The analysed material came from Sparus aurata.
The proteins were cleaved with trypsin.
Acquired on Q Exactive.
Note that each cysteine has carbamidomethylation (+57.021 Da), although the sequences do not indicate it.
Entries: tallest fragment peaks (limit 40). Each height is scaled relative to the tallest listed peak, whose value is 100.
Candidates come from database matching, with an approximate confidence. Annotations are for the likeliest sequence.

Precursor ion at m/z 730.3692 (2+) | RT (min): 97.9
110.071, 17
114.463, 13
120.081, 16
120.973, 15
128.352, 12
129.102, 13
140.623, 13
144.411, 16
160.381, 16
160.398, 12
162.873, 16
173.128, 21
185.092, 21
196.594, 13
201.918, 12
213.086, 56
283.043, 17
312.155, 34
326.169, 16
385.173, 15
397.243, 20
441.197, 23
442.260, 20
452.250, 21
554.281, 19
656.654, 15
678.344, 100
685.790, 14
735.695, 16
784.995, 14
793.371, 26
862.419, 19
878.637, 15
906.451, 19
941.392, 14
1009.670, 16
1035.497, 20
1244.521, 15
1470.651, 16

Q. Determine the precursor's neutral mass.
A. 1458.724 Da [(m/z − 1.00728) × 2].

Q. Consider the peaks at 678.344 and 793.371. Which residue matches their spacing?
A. The gap comes to 115.027. The residue that fits is aspartate (D), residue mass 115.027.

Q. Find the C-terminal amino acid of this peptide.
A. K, that is, lysine.

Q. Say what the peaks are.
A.
120.081: imm. F
129.102: y1-H2O+
312.155: int(PDV)
326.169: b3+
385.173: int(PEGT)
441.197: int(PDVE)
452.250: y4+
554.281: b5+
678.344: y6+
793.371: y7+
906.451: y8+
1035.497: y9+

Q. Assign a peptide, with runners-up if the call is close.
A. IPDVEIDPEGTFK (confidence 99%)

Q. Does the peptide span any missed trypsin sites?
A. None.

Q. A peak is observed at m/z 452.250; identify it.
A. For m/z 452.250, the assignment is y4+: the last 4 residues (GTFK), charge 1+.